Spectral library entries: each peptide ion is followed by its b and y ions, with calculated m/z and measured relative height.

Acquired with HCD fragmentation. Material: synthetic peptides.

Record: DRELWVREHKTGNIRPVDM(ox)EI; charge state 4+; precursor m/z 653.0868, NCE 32
132.10 35 <y1>, 261.14 2 <y2>, 450.57 8 <b10+++>, 478.26 6 <b7++>, 484.26 6 <b11+++>
503.26 2 <b12+++>, 541.28 3 <b13+++>, 542.78 3 <b8++>, 604.31 17 <y15+++>, 611.31 6 <b9++>
631.01 14 <b15+++>, 637.34 47 <y16+++>, 663.36 8 <b16+++>, 675.36 7 <b10++>, 696.38 19 <b17+++>
699.36 3 <y17+++>, 734.72 100 <b18+++>, 763.39 11 <y13++>, 783.73 54 <b19+++>, 811.41 5 <b13++>
826.75 56 <b20+++>

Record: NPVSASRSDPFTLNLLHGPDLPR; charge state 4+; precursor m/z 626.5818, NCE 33
175.12 12 <y1>, 212.10 20 <b2>, 272.17 10 <y2>, 311.17 26 <b3>, 385.26 38 <y3>
396.21 45 <y7++>, 452.75 4 <y8++>, 457.72 5 <b9++>, 509.30 4 <y9++>, 530.63 7 <y14+++>
566.32 20 <y10++>, 597.34 24 <y5>, 622.86 20 <y11++>, 630.30 5 <b12++>, 650.02 4 <y17+++>
654.36 75 <y6>, 673.38 39 <y12++>, 679.03 18 <y18+++>, 686.85 4 <b13++>, 702.71 18 <y19+++>
712.37 5 <b7>, 731.72 100 <y20+++>, 743.87 5 <b14++>, 746.92 10 <y13++>, 764.74 34 <y21+++>
791.42 70 <y7>, 795.44 34 <y14++>, 797.09 7 <y22+++>, 800.41 4 <b15++>, 904.50 19 <y8>
1131.63 10 <y10>

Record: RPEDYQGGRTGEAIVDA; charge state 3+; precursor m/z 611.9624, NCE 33
205.08 35 <y2>, 254.16 2 <b2>, 304.15 6 <y3>, 383.20 1 <b3>, 395.18 1 <b6++>
466.25 1 <y9++>, 498.23 10 <b4>, 530.25 2 <b9++>, 609.29 1 <b11++>, 661.29 2 <b5>
673.81 33 <b12++>, 709.33 90 <b13++>, 765.87 100 <b14++>, 789.35 1 <b6>, 815.40 38 <b15++>
872.92 15 <b16++>, 903.40 1 <b8>

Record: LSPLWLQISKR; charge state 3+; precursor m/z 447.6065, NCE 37
175.12 51 <y1>, 195.63 2 <y3++>, 201.12 28 <b2>, 252.17 3 <y4++>, 298.18 8 <b3>
303.21 11 <y2>, 316.20 4 <y5++>, 372.74 9 <y6++>, 390.25 62 <y3>, 411.26 1 <b4>
465.78 19 <y7++>, 503.33 61 <y4>, 522.32 10 <y8++>, 570.85 3 <y9++>, 597.34 7 <b5>
614.36 23 <y10++>, 631.39 91 <y5>, 710.42 2 <b6>, 744.47 100 <y6>, 930.55 74 <y7>
1043.64 21 <y8>

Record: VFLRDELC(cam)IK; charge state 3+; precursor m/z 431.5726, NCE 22
147.11 1 <y1>, 247.14 6 <b2>, 258.67 1 <b4++>, 260.20 1 <y2>, 316.18 1 <b5++>
380.70 1 <b6++>, 420.23 1 <y3>, 467.24 3 <y7++>, 517.26 1 <b8++>, 523.79 87 <y8++>
533.31 1 <y4>, 573.80 1 <b9++>, 597.32 100 <y9++>, 662.35 1 <y5>, 760.40 1 <b6>
777.38 1 <y6>

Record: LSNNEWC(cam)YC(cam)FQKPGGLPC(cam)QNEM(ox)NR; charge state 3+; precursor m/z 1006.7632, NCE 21
175.12 3 <y1>, 201.12 6 <b2>, 289.16 2 <y2>, 315.17 5 <b3>, 429.21 14 <b4>
436.20 2 <y3>, 532.72 67 <y8++>, 558.25 43 <b5>, 565.24 2 <y4>, 589.26 6 <y9++>
617.77 1 <y10++>, 646.28 1 <y11++>, 679.28 6 <y5>, 694.81 100 <y12++>, 744.33 20 <b6>
758.85 69 <y13++>, 807.34 5 <y6>, 815.84 2 <b12++>, 822.88 19 <y14++>, 864.37 2 <b13++>
892.88 1 <b14++>, 896.42 32 <y15++>, 904.36 10 <b7>, 921.39 2 <b15++>, 967.37 4 <y7>
976.43 53 <y16++>, 977.93 31 <b16++>, 1026.46 2 <b17++>, 1057.96 48 <y17++>, 1064.42 57 <y8>
1067.43 9 <b8>, 1106.47 4 <b18++>, 1137.98 69 <y18++>, 1170.50 2 <b19++>, 1177.51 2 <y9>
1231.02 85 <y19++>, 1234.53 1 <y10>, 1291.55 2 <y11>, 1295.54 17 <y20++>, 1352.56 13 <y21++>
1374.52 4 <b10>, 1388.60 21 <y12>, 1409.58 6 <y22++>, 1453.10 3 <y23++>, 1502.58 12 <b11>
1630.68 8 <b12>, 1954.86 4 <b16>

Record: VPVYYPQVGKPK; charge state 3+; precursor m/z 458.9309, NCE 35
147.11 23 <y1>, 197.13 39 <b2>, 244.17 45 <y2>, 296.20 4 <b3>, 377.23 19 <y7++>
429.28 32 <y4>, 458.77 25 <y8++>, 459.26 100 <b4>, 528.35 32 <y5>, 622.32 18 <b5>
638.36 8 <y11++>, 656.41 5 <y6>, 753.46 21 <y7>, 847.43 3 <b7>, 916.53 5 <y8>
1079.59 6 <y9>

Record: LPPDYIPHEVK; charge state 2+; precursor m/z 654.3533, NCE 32
147.11 5 <y1>, 211.14 23 <b2>, 246.18 9 <y2>, 308.20 1 <b3>, 375.22 3 <y3>
512.28 2 <y4>, 549.28 15 <y9++>, 586.29 8 <b5>, 597.81 100 <y10++>, 609.34 45 <y5>
699.37 2 <b6>, 722.42 4 <y6>, 885.48 8 <y7>, 1000.51 6 <y8>, 1097.56 69 <y9>
1194.62 2 <y10>

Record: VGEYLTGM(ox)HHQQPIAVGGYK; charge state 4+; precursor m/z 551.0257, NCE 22
147.11 2 <y1>, 157.10 10 <b2>, 262.15 2 <y5++>, 286.14 4 <b3>, 297.67 1 <y6++>
367.20 1 <y3>, 402.73 8 <y8++>, 424.22 10 <y4>, 449.20 1 <b4>, 466.55 16 <b12+++>
498.90 4 <b13+++>, 523.29 8 <y5>, 530.79 2 <y10++>, 536.59 5 <b14+++>, 547.27 15 <y15+++>
560.27 3 <b15+++>, 562.29 1 <b5>, 571.26 2 <b10++>, 584.97 4 <y16+++>, 594.32 23 <y6>
599.32 1 <y11++>, 635.29 1 <b11++>, 639.32 15 <y17+++>, 682.34 23 <y18+++>, 699.32 14 <b12++>
701.34 100 <y19+++>, 741.37 3 <y13++>, 747.84 2 <b13++>, 769.88 3 <y14++>, 804.46 6 <y8>
820.40 4 <y15++>, 839.90 6 <b15++>

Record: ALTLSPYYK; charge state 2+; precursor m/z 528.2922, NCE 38
147.11 31 <y1>, 185.13 50 <b2>, 285.65 2 <y4++>, 286.18 11 <b3>, 310.18 75 <y2>
473.24 22 <y3>, 570.29 100 <y4>, 657.32 65 <y5>, 770.41 18 <y6>, 871.46 39 <y7>

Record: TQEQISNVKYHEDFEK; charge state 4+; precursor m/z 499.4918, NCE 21
147.11 3 <y1>, 230.11 47 <b2>, 334.15 1 <y5++>, 359.16 6 <b3>, 423.22 2 <y3>
436.88 2 <y10+++>, 443.56 4 <b11+++>, 465.89 10 <y11+++>, 484.21 2 <y7++>, 486.57 4 <b12+++>
487.21 12 <b4>, 503.58 9 <y12+++>, 524.91 1 <b13+++>, 538.25 3 <y4>, 546.27 10 <y13+++>
548.26 6 <y8++>, 589.28 100 <y14+++>, 597.79 6 <y9++>, 600.30 5 <b5>, 616.95 5 <b15+++>
631.97 10 <y15+++>, 654.81 16 <y10++>, 667.29 4 <y5>, 698.33 29 <y11++>, 754.87 13 <y12++>
801.37 2 <b7>, 967.42 1 <y7>

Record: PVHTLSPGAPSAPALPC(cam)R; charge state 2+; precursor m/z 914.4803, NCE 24
175.12 3 <y1>, 334.19 12 <b3>, 432.20 27 <y3>, 435.24 18 <b4>, 548.32 35 <b5>
635.35 75 <b6>, 713.38 14 <y6>, 732.40 3 <b7>, 784.41 2 <y7>, 789.43 3 <b8>
816.42 53 <y16++>, 860.46 31 <b9>, 865.95 3 <y17++>, 871.45 7 <y8>, 968.50 40 <y9>
1039.54 5 <y10>, 1096.56 6 <y11>, 1115.58 11 <b12>, 1193.61 100 <y12>, 1280.64 68 <y13>
1393.73 13 <y14>, 1396.76 16 <b15>, 1494.77 13 <y15>